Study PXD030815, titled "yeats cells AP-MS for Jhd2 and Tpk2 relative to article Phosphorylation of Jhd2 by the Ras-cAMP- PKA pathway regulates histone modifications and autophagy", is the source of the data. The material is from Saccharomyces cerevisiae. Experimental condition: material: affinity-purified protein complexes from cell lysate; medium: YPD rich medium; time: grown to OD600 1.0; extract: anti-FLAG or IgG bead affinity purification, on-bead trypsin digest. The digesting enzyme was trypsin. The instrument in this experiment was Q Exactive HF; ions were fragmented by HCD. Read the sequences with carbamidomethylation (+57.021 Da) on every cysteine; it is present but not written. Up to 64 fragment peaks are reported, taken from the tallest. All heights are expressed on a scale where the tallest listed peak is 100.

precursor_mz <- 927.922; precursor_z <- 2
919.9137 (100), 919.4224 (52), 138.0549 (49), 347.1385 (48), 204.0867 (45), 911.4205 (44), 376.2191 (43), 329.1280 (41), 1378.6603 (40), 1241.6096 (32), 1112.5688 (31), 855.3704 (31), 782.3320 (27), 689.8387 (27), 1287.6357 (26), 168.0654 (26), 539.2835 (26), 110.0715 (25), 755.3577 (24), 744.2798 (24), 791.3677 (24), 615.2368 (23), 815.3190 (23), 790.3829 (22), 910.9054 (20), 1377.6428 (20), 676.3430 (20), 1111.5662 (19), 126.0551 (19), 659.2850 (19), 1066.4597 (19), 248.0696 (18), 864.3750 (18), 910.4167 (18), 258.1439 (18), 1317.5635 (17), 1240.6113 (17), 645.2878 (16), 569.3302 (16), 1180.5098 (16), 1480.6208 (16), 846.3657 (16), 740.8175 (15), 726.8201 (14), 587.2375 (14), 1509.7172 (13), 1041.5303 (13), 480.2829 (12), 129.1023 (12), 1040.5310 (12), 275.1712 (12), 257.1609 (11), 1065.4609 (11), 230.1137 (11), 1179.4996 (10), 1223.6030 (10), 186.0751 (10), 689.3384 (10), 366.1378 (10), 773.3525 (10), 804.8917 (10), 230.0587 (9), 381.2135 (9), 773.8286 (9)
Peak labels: 275.17 = y2; 376.22 = y3; 539.28 = y4; 676.34 = y5; 790.38 = y6; 1040.53 = y8; 1111.57 = y9; 1240.61 = y10; 689.34 = y11^2+; 248.07 = b2; 347.14 = b3; 615.24 = b5; 744.28 = b6; 815.32 = b7; 1065.46 = b9; 1179.50 = b10; 129.10 = y1-H2O; 257.16 = y2-H2O; 258.14 = y2-NH3; 773.35 = y6-NH3; 910.42 = y7-NH3; 230.06 = b2-H2O; 329.13 = b3-H2O; 782.33 = b13-NH3^2+; 846.37 = b14-NH3^2+; 230.11 = int. TQ; 110.07 = H immonium; 1041.53 = y8 isotope
Best candidate: CSVMHEALHNHYTQK
How sure: 99%
PTMs: only the fixed ones; Chemical formula: C78H119N25O24S2; Theoretical neutral mass: 1853.8301 Da; Explained intensity: 39%; Cleavages seen: 11 of 14; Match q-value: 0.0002; Observed mass: 1853.829 Da; Order not fixed by the main ion series: C1-S2, L8-H9, Q14-K15